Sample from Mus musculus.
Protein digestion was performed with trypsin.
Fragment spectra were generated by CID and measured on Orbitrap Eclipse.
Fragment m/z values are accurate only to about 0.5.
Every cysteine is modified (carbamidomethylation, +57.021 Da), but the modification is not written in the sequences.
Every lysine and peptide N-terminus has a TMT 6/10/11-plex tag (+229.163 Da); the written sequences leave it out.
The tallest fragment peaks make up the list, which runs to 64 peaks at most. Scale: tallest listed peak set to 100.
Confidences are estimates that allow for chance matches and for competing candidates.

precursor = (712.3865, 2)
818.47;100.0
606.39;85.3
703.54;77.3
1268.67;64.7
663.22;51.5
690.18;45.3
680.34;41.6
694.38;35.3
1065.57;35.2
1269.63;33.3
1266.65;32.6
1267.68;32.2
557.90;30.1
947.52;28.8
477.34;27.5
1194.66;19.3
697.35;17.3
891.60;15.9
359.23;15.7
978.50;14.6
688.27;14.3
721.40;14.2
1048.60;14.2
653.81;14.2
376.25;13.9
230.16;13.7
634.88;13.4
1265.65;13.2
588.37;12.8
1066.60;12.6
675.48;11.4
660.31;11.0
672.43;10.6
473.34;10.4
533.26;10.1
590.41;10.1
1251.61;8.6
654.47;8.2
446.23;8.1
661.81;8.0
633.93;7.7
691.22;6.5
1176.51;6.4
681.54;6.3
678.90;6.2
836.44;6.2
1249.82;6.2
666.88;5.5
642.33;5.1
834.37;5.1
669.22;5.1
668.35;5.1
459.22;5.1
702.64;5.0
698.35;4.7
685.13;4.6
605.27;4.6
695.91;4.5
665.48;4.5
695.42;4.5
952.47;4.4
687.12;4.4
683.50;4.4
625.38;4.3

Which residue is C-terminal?
Residue: lysine (K).

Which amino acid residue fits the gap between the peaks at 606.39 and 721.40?
Subtraction gives 115.01, which matches the residue mass of aspartate (D) (115.03).

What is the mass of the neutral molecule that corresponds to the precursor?
First m/z − 1.00728, then × 2: 1422.758 Da.

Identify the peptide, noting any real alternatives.
ESSGIDETK (confidence 99%)

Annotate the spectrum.
376.25 is y1, 477.34 is y2, 606.39 is y3, 721.40 is y4, 834.37 is y5, 891.60 is y6, 978.50 is y7, 1065.57 is y8, 359.23 is b1, 446.23 is b2, 533.26 is b3, 590.41 is b4, 818.47 is b6, 947.52 is b7, 588.37 is y3-18, 1048.60 is b8 or y8-17, 703.54 is precursor-18(2+), 1066.60 is y8 iso1

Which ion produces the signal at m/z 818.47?
The peak at m/z 818.47 is the ion b6, which here means the first 6 residues (ESSGID), charge 1+.

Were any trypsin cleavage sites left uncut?
No, none.

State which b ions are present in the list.
b1, b2, b3, b4, b6 and b7.

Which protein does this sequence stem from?
E3 ubiquitin-protein ligase RBBP6 (Rbbp6, P97868), residues 963 to 971.